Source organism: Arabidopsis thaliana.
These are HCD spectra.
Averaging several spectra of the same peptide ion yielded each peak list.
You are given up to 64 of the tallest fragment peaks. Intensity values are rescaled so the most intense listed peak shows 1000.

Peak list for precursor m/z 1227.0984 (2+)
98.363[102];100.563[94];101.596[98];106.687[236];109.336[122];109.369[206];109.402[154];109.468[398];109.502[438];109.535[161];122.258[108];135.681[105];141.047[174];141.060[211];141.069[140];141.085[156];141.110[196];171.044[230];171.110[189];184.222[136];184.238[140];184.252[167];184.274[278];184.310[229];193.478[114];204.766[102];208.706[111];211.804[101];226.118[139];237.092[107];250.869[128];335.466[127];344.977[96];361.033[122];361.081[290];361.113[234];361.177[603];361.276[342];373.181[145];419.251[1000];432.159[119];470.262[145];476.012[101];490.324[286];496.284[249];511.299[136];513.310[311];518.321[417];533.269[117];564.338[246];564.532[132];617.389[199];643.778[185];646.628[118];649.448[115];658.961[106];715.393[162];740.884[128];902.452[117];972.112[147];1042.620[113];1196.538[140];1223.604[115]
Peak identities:
y4	513.31
b1 +(itraq8)-N	419.25
b2 +V	518.32
b3 +V	617.39
y4-NH3	496.28
a2	490.32
FPQ internal	373.18
Peptide matches:
  (itraq8)-NVVC(cam)NFTEGAM(ox)YSFPQIR (60%)